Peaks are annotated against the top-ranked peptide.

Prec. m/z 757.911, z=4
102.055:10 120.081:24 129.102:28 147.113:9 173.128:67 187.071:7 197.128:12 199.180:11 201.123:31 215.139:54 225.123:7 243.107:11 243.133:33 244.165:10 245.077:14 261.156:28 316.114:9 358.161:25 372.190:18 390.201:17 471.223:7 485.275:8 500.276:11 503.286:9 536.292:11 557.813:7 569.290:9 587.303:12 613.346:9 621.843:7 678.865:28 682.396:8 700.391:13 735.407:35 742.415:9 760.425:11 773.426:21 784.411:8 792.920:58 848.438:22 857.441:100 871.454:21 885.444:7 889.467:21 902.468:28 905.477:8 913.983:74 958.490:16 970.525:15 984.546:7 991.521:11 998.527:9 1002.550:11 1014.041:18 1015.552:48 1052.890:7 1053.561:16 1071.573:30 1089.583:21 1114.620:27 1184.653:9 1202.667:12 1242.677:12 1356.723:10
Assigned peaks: 147.113 y1 +K; 261.156 y2 +N; 773.426 y6; 902.468 y7 +E; 1015.552 y8 +I; 1114.620 y9 +V; 557.813 y9^2; 1242.677 y10 +Q; 621.843 y10^2; 1356.723 y11 +N; 678.865 y11^2; 735.407 y12^2 +L; 792.920 y13^2 +D; 857.441 y14^2 +E; 913.983 y15^2 +L; 970.525 y16^2 +L; 1014.041 y17^2 +S; 243.133 b2 +EL; 390.201 b3 +F; 503.286 b4 +L; 760.425 b6 +KE; 889.467 b7 +E; 1002.550 b8 +I; 1089.583 b9 +S; 1202.667 b10 +L; 129.102 y1-H2O; 885.444 y7-NH3; 998.527 y8-NH3; 784.411 y13-NH3^2; 848.438 y14-H2O^2; 905.477 y15-NH3^2; 225.123 b2-H2O; 372.190 b3-H2O; 485.275 b4-H2O; 742.415 b6-H2O; 871.454 b7-H2O; 984.546 b8-H2O; 1071.573 b9-H2O; 536.292 b9-H2O^2; 1184.653 b10-H2O; 102.055 a1; 215.139 a2; 173.128 int(IS-CO); 201.123 int(IS); 243.107 int(NQ); 245.077 int(ED); 358.161 int(LED); 471.223 int(DLNQ); 120.081 F immonium
Best match: ELFLKEEISLLEDLNQVIENRLENK (prob. 0.98)
Formula: C134H222N34O45
Protein's organism: Mus musculus
Order taken from the database: E1-L2, K5-E6, N20-E23

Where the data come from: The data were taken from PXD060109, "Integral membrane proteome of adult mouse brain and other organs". The sample comes from Mus musculus. Sample details: genotype: wild type; material: heart; extract: integral membrane fraction (carbonate-extracted); time: adult. The digestion used trypsin.